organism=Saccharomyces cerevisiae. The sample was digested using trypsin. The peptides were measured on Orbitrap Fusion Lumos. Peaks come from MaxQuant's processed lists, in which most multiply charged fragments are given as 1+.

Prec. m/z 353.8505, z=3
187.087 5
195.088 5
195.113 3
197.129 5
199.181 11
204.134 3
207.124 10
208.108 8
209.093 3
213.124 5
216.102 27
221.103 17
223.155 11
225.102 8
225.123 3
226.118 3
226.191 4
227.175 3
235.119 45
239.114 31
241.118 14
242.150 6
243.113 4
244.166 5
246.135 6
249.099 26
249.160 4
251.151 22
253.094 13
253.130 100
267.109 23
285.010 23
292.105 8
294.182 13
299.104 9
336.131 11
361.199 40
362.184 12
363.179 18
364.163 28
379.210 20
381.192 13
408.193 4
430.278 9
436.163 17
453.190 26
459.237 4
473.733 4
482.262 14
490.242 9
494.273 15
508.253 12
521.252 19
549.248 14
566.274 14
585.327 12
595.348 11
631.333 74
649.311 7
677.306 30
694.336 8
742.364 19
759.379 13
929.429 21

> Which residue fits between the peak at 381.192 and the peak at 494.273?
Measured gap 113.081 versus residue mass 113.084: a match to leucine or isoleucine (L/I).

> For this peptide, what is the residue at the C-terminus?
H = histidine.

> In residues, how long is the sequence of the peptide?
It contains 8 residues.

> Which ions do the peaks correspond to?
- y2-H2O, 235.119
- y2, 253.130
- y3-H2O, 363.179
- y3-NH3, 364.163
- int HLQ, 379.210
- y3, 381.192
- int WEH, 453.190
- y7++, 473.733
- y4, 494.273
- int EHLQ, 508.253
- b4, 566.274
- y5, 631.333
- y6-H2O, 742.364
- y7-NH3, 929.429

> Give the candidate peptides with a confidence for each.
IWEHLQPH
ID confidence: high